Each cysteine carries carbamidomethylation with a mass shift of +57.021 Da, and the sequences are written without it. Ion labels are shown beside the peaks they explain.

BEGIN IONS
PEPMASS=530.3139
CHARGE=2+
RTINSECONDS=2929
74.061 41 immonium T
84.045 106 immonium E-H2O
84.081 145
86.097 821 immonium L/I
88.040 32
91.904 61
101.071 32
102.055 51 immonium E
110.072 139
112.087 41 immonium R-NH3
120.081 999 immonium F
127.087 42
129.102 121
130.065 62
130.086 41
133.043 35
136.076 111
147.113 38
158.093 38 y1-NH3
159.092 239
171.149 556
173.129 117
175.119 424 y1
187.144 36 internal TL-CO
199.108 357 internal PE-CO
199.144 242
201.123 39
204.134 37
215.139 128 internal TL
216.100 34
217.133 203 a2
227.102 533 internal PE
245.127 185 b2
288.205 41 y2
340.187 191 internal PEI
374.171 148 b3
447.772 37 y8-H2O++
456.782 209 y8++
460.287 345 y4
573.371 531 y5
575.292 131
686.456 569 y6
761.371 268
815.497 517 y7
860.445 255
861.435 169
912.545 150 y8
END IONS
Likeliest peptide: FPEILATLR
Match confidence: 99%
Also possible: n/a
PTMs: none
Chemical formula: C50H82N12O13
Monoisotopic mass: 1058.6124 Da
Error: +0.8 ppm
Share of listed intensity explained: 69%
Cleavages seen: 7 of 8
From protein: Protein HIRA (HIRA, P54198)
Position in protein: 163-171
Measured neutral mass: 1058.613 Da
Order not shown by the fragments: A6-T7

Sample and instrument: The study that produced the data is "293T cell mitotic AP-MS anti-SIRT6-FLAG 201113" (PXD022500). The specimen is from Homo sapiens. The sample: strain: HEK293T; material: cells; treatment: paclitaxel (mitotic arrest); time: mitosis; medium: DMEM with 10% fetal bovine serum; extract: anti-FLAG immunoprecipitation, in-gel digest. Protein digestion was performed with trypsin. MS2 spectra: HCD, acquired on Q Exactive HF.